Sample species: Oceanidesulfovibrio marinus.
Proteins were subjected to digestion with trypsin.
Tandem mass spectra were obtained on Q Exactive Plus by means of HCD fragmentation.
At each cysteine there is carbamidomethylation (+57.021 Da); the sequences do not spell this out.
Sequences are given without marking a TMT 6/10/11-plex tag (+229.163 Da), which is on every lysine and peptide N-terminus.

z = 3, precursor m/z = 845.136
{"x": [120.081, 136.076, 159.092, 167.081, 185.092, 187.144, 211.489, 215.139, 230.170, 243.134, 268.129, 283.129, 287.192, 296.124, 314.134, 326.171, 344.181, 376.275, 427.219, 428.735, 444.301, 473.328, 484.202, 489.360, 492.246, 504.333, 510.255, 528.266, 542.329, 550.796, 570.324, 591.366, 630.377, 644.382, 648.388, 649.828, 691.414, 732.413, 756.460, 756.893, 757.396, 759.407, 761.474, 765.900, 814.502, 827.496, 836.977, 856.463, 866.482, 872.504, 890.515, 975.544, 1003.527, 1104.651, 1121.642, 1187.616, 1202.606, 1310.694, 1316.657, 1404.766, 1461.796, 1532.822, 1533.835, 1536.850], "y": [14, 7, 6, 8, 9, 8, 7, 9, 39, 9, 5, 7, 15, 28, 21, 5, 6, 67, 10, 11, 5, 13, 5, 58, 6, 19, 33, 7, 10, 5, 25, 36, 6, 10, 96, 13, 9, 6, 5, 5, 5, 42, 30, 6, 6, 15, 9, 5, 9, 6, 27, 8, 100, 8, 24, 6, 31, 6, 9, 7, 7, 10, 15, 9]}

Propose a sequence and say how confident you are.
TLAEDPFPSELTIELGSQK
Match confidence: 99%

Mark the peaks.
120.08 imm. F, 167.08 int PS-H2O, 185.09 int PS, 187.14 int LT-CO, 215.14 int LT, 230.17 cleaved tag, 243.13 int EL, 296.12 int PSE-H2O, 314.13 int PSE, 326.17 int ELT-H2O, 344.18 int ELT, 376.28 y1+, 427.22 int PSEL, 444.30 b2+, 504.33 y2+, 528.27 int PSELT, 591.37 y3+, 630.38 y4-H2O+, 644.38 b4+, 648.39 y4+, 759.41 b5+, 761.47 y5+, 856.46 b6+, 872.50 y6-H2O+, 890.52 y6+, 1003.53 b7+, 1104.65 y8+, 1187.62 b9+, 1316.66 b10+
Apparently also in the isolation window: GPWPSFVSDIK [z=2] - 489.36 y2+, 570.32 b3+, 691.41 y4+, 1121.64 y8+, 1202.61 b9+, 1404.77 y10+